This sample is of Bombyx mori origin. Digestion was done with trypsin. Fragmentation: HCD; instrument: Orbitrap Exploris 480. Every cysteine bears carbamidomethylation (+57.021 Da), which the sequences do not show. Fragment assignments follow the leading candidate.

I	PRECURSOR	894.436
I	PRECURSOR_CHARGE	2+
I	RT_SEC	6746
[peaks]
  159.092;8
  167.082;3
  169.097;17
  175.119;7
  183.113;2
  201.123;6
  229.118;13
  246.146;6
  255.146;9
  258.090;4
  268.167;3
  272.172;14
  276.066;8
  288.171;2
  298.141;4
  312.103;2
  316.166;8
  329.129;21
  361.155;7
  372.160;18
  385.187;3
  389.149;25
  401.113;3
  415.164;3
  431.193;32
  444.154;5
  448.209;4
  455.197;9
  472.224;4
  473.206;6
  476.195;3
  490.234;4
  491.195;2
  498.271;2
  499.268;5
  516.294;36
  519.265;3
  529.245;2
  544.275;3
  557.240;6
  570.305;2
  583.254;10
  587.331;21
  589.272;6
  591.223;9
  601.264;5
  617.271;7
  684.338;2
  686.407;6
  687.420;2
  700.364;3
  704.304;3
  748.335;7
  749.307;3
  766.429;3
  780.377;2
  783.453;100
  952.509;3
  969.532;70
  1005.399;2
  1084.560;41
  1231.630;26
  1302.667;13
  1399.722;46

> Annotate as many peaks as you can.
175.119 (y1+) | 272.172 (y2+) | 516.294 (y4+) | 587.331 (y5+) | 783.453 (y7+) | 969.532 (y8+) | 1084.560 (y9+) | 1231.630 (y10+) | 1302.667 (y11+) | 1399.722 (y12+) | 700.364 (y12++) | 780.377 (y13++) | 229.118 (b2+) | 389.149 (b3+) | 557.240 (b5+) | 704.304 (b6+) | 255.146 (y2-NH3+) | 499.268 (y4-NH3+) | 570.305 (y5-NH3+) | 766.429 (y7-NH3+) | 952.509 (y8-NH3+) | 201.123 (a2+) | 361.155 (a3+) | 529.245 (a5+) | 169.097 (PA internal) | 258.090 (CP internal) | 268.167 (PVA internal) | 276.066 (DC internal) | 316.166 (PAF internal) | 329.129 (CPA internal) | 431.193 (PAFD internal) | 444.154 (DCPA internal) | 476.195 (CPAF internal) | 617.271 (PAFDW internal) | 159.092 (imm(W))

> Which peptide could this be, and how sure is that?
{"LDCPAFDWPVAPFPR": "very strong, 99%"}

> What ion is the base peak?
For m/z 783.453, the assignment is y7+: the last 7 residues (PVAPFPR), charge 1+.

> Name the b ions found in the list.
b2, b3, b5 and b6.

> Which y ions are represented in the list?
y1, y2, y4, y5, y7, y8, y9, y10, y11, y12 and y13.

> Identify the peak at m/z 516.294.
m/z 516.294 is labelled y4+, which refers to the last 4 residues (PFPR), charge 1+.